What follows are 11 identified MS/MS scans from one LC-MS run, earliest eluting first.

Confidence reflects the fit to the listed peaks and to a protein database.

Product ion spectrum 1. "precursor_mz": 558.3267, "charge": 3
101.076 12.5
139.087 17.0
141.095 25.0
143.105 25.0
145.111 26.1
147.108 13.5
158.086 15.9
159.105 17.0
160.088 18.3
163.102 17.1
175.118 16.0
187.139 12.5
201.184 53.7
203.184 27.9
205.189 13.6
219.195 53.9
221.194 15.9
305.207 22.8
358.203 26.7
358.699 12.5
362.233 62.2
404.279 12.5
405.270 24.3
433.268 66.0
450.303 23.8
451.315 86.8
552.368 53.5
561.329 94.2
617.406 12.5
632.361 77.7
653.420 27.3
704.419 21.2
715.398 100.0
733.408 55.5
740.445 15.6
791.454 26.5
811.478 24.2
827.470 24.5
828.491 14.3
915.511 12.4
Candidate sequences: {"[iTRAQ8plex]-GAQATLSSTTK[iTRAQ8plex]": 0.99}
Theoretical neutral mass: 1671.9617 Da; From protein: Protein flightless-1 homolog (FLII, Q13045); Taxon: Homo sapiens; Measured neutral mass: 1671.958 Da; Order not shown by the fragments: none
Explained peaks:
* 451.315 = y1+
* 552.368 = y2+
* 653.420 = y3+
* 740.445 = y4+
* 827.470 = y5+
* 362.233 = b1+
* 433.268 = b2+
* 561.329 = b3+
* 632.361 = b4+
* 733.408 = b5+
* 715.398 = b5-H2O+
* 828.491 = b6-H2O+
* 915.511 = b7-H2O+
* 405.270 = a2+

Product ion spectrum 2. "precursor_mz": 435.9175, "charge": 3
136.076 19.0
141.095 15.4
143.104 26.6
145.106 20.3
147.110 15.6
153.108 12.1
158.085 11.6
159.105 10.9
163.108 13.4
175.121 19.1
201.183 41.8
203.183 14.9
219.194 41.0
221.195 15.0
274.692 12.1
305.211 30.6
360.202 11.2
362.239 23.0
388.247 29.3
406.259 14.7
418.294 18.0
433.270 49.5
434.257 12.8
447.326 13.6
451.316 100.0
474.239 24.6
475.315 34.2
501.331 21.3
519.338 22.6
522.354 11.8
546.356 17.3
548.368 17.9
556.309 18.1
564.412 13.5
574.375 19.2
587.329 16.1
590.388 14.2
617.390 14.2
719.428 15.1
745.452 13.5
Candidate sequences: {"[iTRAQ8plex]-TLAEINANR": 0.99}
Theoretical neutral mass: 1304.7355 Da; From protein: Cytoplasmic dynein 1 intermediate chain 2 (DYNC1I2, Q13409); Taxon: Homo sapiens; Measured neutral mass: 1304.731 Da; Order not shown by the fragments: A7-N8
Explained peaks:
* 175.121 = y1+
* 360.202 = y3+
* 474.239 = y4+
* 587.329 = y5+
* 406.259 = b1+
* 519.338 = b2+
* 590.388 = b3+
* 719.428 = b4+
* 501.331 = b2-H2O+

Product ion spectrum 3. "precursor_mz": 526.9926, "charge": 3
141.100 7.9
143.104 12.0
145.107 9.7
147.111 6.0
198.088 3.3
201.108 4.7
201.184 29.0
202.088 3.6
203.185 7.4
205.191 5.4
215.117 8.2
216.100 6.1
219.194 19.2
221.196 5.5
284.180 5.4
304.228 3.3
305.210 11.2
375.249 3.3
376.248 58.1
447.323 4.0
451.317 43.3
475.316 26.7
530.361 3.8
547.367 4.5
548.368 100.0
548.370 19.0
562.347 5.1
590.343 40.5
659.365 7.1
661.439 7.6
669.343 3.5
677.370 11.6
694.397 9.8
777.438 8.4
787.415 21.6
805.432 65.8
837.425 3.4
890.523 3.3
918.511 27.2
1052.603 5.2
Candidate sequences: {"[iTRAQ8plex]-AVDSQILPK[iTRAQ8plex]": 0.99}
Theoretical neutral mass: 1577.9602 Da; From protein: Large ribosomal subunit protein eL6 (RPL6, Q02878); Taxon: Homo sapiens; Measured neutral mass: 1577.956 Da; Order not shown by the fragments: none
Explained peaks:
* 451.317 = y1+
* 548.370 = y2+
* 376.248 = b1+
* 475.316 = b2+
* 590.343 = b3+
* 677.370 = b4+
* 805.432 = b5+
* 918.511 = b6+
* 530.361 = y2-H2O+
* 659.365 = b4-H2O+
* 787.415 = b5-H2O+
* 447.323 = a2+
* 562.347 = a3+
* 777.438 = a5+
* 890.523 = a6+
* 305.210 = cleaved tag

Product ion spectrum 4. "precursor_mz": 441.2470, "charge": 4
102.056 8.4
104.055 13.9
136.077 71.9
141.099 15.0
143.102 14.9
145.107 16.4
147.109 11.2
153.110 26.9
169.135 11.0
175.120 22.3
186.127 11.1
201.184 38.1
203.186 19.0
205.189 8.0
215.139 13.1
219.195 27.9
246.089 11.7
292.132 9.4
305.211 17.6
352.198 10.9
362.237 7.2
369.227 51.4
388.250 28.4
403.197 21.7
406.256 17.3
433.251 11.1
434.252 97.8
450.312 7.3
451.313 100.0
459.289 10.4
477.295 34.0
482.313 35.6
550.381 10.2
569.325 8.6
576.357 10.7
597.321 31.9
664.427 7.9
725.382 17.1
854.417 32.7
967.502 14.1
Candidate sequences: {"[iTRAQ8plex]-EYQELMNVK[iTRAQ8plex]": 0.99}
Theoretical neutral mass: 1760.9592 Da; Measured neutral mass: 1760.959 Da; Order not shown by the fragments: none
Explained peaks:
* 451.313 = y1+
* 550.381 = y2+
* 664.427 = y3+
* 434.252 = b1+
* 597.321 = b2+
* 725.382 = b3+
* 854.417 = b4+
* 967.502 = b5+
* 406.256 = a1+
* 569.325 = a2+
* 246.089 = internal-MN
* 102.056 = immonium E
* 104.055 = immonium M
* 136.077 = immonium Y
* 305.211 = cleaved tag

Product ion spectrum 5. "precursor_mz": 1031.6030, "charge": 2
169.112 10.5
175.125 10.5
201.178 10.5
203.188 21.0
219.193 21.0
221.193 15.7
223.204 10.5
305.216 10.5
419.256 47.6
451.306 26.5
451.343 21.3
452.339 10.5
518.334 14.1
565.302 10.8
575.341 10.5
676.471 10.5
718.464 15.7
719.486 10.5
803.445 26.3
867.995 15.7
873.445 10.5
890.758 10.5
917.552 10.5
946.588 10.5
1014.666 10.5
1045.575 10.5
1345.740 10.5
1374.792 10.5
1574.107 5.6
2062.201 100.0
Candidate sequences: {"[iTRAQ8plex]-NVGLDIEAEVPAVK[iTRAQ8plex]": 0.99}
Theoretical neutral mass: 2061.1931 Da; From protein: T-complex protein 1 subunit theta (CCT8, P50990); Taxon: Homo sapiens; Measured neutral mass: 2061.191 Da; Order not shown by the fragments: V2-G3, I6-E7, E9-V10, P11-V13
Explained peaks:
* 451.306 = y1+
* 718.464 = y4+
* 946.588 = y6+
* 1374.792 = y10+
* 419.256 = b1+
* 575.341 = b3+
* 803.445 = b5+
* 1045.575 = b7+

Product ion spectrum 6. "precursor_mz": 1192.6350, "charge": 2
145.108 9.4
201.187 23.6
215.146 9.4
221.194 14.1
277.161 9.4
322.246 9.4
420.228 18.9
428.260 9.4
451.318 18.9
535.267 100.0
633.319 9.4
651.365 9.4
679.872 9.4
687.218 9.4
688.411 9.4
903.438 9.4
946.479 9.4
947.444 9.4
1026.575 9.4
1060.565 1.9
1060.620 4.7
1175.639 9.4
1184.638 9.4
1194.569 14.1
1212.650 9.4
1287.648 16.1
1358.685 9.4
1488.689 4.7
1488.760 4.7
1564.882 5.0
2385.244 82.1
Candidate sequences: {"[iTRAQ8plex]-DDPVTNLNNAFEVAEK[iTRAQ8plex]": 0.90}
Theoretical neutral mass: 2383.2481 Da; From protein: Alpha-actinin-4 (ACTN4, O43707); Taxon: Homo sapiens; Measured neutral mass: 2383.255 Da; Order not shown by the fragments: D1-D2, P3-N6, L7-N9, F11-E15
Explained peaks:
* 451.318 = y1+
* 1026.575 = y6+
* 535.267 = b2+
* 946.479 = b6+
* 1287.648 = b9+
* 1358.685 = b10+

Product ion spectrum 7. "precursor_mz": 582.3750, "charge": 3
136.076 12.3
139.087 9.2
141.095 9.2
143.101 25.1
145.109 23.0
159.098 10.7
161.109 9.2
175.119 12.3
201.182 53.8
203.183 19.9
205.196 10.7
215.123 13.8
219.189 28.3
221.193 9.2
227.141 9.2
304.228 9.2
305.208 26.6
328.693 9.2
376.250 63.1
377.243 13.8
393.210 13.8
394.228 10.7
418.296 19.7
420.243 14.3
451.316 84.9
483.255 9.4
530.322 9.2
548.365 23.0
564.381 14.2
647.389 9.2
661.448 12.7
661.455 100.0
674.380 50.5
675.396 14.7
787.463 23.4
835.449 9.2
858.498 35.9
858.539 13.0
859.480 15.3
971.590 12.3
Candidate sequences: {"[iTRAQ8plex]-APGSGLALLPLK[iTRAQ8plex]": 0.99}
Theoretical neutral mass: 1744.1072 Da; From protein: Epiplakin (EPPK1, P58107); Taxon: Homo sapiens; Measured neutral mass: 1744.103 Da; Order not shown by the fragments: P2-G3, S4-G5, P10-L11
Explained peaks:
* 451.316 = y1+
* 661.455 = y3+
* 376.250 = b1+
* 530.322 = b3+
* 674.380 = b5+
* 787.463 = b6+
* 858.498 = b7+
* 971.590 = b8+
* 483.255 = internal-PGSGLA

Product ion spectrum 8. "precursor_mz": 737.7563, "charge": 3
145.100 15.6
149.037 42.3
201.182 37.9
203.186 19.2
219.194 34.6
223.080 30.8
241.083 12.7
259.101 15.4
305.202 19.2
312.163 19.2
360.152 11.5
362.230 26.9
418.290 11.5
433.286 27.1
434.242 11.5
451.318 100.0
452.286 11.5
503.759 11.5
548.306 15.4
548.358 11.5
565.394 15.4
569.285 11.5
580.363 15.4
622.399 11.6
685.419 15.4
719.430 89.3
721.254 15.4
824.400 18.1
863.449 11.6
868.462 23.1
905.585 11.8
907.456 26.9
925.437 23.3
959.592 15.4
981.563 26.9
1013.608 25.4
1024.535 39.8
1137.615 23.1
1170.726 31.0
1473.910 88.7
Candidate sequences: {"[iTRAQ8plex]-QDFETVLLLEPGNK[iTRAQ8plex]": 0.90}
Theoretical neutral mass: 2210.2408 Da; From protein: RNA polymerase II-associated protein 3 (RPAP3, Q9H6T3); Taxon: Homo sapiens; Measured neutral mass: 2210.247 Da; Order not shown by the fragments: Q1-D2, F3-E4, T5-V6, L8-E10, P11-N13
Explained peaks:
* 451.318 = y1+
* 719.430 = y4+
* 548.306 = b2+
* 824.400 = b4+
* 1024.535 = b6+
* 1137.615 = b7+
* 1170.726 = y8-NH3+
* 685.419 = y10-H2O++
* 907.456 = b5-H2O+

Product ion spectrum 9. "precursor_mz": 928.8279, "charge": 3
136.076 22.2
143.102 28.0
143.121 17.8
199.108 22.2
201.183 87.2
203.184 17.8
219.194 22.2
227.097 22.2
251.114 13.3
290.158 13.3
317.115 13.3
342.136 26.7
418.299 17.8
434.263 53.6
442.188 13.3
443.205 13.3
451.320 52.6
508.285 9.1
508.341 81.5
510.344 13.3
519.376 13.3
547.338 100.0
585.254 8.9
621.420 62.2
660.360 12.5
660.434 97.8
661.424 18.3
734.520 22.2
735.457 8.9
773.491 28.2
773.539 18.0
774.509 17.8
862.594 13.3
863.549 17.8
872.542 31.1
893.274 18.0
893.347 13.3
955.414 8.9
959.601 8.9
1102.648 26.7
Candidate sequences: {"[iTRAQ8plex]-EIILVDDYSNDPEDGALLGK[iTRAQ8plex]": 0.90}
Theoretical neutral mass: 2783.4690 Da; From protein: Polypeptide N-acetylgalactosaminyltransferase 2 (GALNT2, Q10471); Taxon: Homo sapiens; Measured neutral mass: 2783.462 Da; Order not shown by the fragments: L4-D7, Y8-A16
Explained peaks:
* 451.320 = y1+
* 508.341 = y2+
* 621.420 = y3+
* 734.520 = y4+
* 434.263 = b1+
* 547.338 = b2+
* 660.434 = b3+
* 1102.648 = b7+
* 959.601 = y7-H2O+
* 342.136 = internal-DPE
* 136.076 = immonium Y

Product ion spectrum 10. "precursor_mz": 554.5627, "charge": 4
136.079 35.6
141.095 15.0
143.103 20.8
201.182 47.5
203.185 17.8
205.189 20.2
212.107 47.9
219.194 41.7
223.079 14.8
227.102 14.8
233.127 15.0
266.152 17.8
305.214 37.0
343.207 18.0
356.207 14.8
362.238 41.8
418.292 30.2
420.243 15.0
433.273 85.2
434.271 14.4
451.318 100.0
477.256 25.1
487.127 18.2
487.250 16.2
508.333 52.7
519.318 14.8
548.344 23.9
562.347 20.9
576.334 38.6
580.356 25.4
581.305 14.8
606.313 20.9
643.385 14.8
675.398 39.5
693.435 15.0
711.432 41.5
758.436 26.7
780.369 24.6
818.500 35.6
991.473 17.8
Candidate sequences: {"[iTRAQ8plex]-QMTDPNVALTFLEK[iTRAQ8plex]": 0.90}
Theoretical neutral mass: 2214.2180 Da; From protein: 26S proteasome non-ATPase regulatory subunit 13 (PSMD13, Q9UNM6); Taxon: Homo sapiens; Measured neutral mass: 2214.222 Da; Order not shown by the fragments: M2-D4, P5-N6, V7-F11
Explained peaks:
* 451.318 = y1+
* 580.356 = y2+
* 693.435 = y3+
* 433.273 = b1+
* 780.369 = b4+
* 991.473 = b6+
* 562.347 = y2-H2O+
* 519.318 = y6-NH3++

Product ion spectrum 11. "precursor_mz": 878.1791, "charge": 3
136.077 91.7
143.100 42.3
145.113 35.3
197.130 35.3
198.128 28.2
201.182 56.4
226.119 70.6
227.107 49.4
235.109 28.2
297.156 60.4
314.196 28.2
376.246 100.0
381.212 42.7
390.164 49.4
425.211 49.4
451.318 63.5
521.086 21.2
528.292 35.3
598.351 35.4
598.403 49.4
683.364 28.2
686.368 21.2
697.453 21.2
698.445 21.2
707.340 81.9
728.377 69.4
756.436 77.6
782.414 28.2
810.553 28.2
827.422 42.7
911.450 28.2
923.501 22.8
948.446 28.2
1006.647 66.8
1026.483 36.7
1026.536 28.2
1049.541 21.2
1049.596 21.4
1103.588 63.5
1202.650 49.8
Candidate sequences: {"[iTRAQ8plex]-APPSVFAEVPQAQPVLVFK[iTRAQ8plex]": 0.90}
Theoretical neutral mass: 2631.5250 Da; From protein: Aspartate aminotransferase, cytoplasmic (GOT1, P17174); Taxon: Homo sapiens; Measured neutral mass: 2631.515 Da; Order not shown by the fragments: P2-V5, F6-E8, P10-Q13, P14-V15, V17-F18
Explained peaks:
* 451.318 = y1+
* 697.453 = y3+
* 810.553 = y4+
* 1006.647 = y6+
* 376.246 = b1+
* 756.436 = b5+
* 1103.588 = b8+
* 1202.650 = b9+
* 381.212 = internal-PPSV
* 425.211 = internal-PQAQ

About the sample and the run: Taxon: Homo sapiens. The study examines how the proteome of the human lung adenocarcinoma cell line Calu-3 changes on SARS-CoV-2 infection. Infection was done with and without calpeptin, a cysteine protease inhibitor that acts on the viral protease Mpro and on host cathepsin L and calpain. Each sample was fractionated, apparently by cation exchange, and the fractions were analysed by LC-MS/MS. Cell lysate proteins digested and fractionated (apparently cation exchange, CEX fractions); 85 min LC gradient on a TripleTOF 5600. The protease used was trypsin. The peptides were measured on TripleTOF 5600.